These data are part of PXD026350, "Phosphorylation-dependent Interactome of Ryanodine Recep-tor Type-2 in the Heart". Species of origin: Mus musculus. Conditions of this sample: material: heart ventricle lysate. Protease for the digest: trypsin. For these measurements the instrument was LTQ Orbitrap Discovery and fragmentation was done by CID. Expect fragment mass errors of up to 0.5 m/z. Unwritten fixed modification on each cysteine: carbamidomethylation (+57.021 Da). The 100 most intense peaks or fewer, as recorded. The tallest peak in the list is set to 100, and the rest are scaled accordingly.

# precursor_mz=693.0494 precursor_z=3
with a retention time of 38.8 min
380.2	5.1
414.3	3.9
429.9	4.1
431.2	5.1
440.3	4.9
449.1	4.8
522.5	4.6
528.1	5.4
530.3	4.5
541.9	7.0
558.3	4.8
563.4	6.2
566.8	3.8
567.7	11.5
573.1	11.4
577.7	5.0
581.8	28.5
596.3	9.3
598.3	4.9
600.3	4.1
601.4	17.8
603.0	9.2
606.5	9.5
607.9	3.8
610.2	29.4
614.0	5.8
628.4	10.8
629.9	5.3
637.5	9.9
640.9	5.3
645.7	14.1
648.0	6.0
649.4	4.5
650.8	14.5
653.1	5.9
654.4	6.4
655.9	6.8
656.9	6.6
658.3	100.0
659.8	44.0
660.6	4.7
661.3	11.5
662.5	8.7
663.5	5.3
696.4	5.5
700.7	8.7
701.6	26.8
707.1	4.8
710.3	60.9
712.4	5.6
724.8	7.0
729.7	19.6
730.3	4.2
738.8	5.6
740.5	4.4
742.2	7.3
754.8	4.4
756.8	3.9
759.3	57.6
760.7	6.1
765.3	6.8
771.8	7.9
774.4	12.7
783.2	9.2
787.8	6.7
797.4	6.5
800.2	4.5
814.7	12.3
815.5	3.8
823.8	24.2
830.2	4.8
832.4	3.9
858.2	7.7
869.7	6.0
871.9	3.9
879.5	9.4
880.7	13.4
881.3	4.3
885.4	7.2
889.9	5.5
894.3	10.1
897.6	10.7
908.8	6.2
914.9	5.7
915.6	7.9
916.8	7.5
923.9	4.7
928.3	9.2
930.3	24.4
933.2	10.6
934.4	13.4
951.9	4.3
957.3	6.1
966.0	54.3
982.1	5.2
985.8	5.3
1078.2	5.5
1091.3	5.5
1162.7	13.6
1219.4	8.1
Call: VLTGTKDNVYAGVTGAVNVAK
Estimated probability: 0.98
Modifications: none | Theoretical neutral mass: 2076.1215 Da | Error: +2.3 ppm | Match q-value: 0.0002 | Order taken from the database: V1-L2, T3-K6, D7-V9, Y10-A11, G15-A16, N18-V19
Identified fragments:
431.2: y4
530.3: y5
658.3: y7
759.3: y8
915.6: y10
933.2: y19^2
600.3: b6
928.3: b9
1162.7: b11
581.8: b11^2
610.2: b12^2
659.8: b13^2
710.3: b14^2
774.4: b16^2
823.8: b17^2
930.3: b19^2
966.0: b20^2
650.8: b13-H2O^2
601.4: y6 or b12-H2O^2